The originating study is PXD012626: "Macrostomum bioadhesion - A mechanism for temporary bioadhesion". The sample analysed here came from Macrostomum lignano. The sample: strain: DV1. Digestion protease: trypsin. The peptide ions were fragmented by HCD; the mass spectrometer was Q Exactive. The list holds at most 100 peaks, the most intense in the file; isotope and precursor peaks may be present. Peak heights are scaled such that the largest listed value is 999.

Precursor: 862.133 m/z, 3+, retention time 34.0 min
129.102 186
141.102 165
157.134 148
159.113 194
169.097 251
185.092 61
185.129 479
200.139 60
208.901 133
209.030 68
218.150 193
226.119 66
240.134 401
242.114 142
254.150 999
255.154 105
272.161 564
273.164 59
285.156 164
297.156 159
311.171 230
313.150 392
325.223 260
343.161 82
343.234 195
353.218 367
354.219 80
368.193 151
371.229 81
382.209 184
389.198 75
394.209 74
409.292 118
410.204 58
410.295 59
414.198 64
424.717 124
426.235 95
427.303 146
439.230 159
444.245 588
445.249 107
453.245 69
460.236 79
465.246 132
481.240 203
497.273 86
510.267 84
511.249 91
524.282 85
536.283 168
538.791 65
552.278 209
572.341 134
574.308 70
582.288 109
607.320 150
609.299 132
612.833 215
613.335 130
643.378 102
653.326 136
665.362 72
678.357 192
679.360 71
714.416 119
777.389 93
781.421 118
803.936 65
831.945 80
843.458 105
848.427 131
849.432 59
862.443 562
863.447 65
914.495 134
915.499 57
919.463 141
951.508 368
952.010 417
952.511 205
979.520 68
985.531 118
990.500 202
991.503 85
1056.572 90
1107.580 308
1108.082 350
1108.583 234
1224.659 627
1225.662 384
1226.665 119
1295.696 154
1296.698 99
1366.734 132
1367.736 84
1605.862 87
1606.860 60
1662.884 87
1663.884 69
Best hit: LASVPSGAPAAGPAAAAPAAAAEAAKPEAK 99%
Mods: none
Formula: C113H186N32O37
Calculated monoisotopic mass: 2583.3657 Da
Matched intensity: 72%
Bond coverage: 18 of 29
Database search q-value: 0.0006
From protein: Large ribosomal subunit protein P2 (BOX15_Mlig002575g3, A0A267EDL6)
Residues: 61-90
Protein's organism: Macrostomum lignano
Peak identities: 254.150 -> b3-H2O | 1224.659 -> y13 | 444.245 -> y4 | 272.161 -> b3 | 185.129 -> b2 | 952.010 -> y22^2+ iso1 | 240.134 -> internal APA | 313.150 -> internal PSGA | 1225.662 -> y13 iso1 | 951.508 -> y22^2+ | 353.218 -> b4-H2O | 1108.082 -> y26^2+ iso1 | 1107.580 -> y26^2+ | 169.097 -> internal AP | 1108.583 -> y26^2+ iso2 | 311.171 -> internal APAA | 612.833 -> y13^2+ | 952.511 -> y22^2+ iso2 | 481.240 -> internal PSGAPA | 343.234 -> a4 | 218.150 -> y2 | 129.102 -> y1-H2O | 382.209 -> internal PAAAA | 141.102 -> internal AP-CO | 285.156 -> internal AAAA | 297.156 -> internal GAPA | 1295.696 -> y14 | 157.134 -> a2 | 242.114 -> internal PSG | 572.341 -> y5 | 914.495 -> y9 | 1366.734 -> y15 | 465.246 -> internal PAAGPA | 613.335 -> y13^2+ iso1 | 714.416 -> y7 | 1226.665 -> y13 iso2 | 985.531 -> y10 | 445.249 -> y4 iso1 | 843.458 -> y8 | 255.154 -> b3-H2O iso1 | 643.378 -> y6 | 1296.698 -> y14 iso1 | 426.235 -> y4-H2O | 511.249 -> internal PAAAAE | 1056.572 -> y11 | 1662.884 -> y19 | 1605.862 -> y18 | 1367.736 -> y15 iso1 | 343.161 -> internal AAAE | 371.229 -> b4 | 831.945 -> y19^2+ | 354.219 -> b4-H2O iso1 | 394.209 -> internal PAAGP | 665.362 -> b8-H2O | 1663.884 -> y19 iso1 | 979.520 -> b12 | 226.119 -> internal GAP | 185.092 -> internal PS | 1606.860 -> y18 iso1 | 200.139 -> y2-H2O | 273.164 -> b3 iso1 | 410.204 -> internal PSGAP | 915.499 -> y9 iso1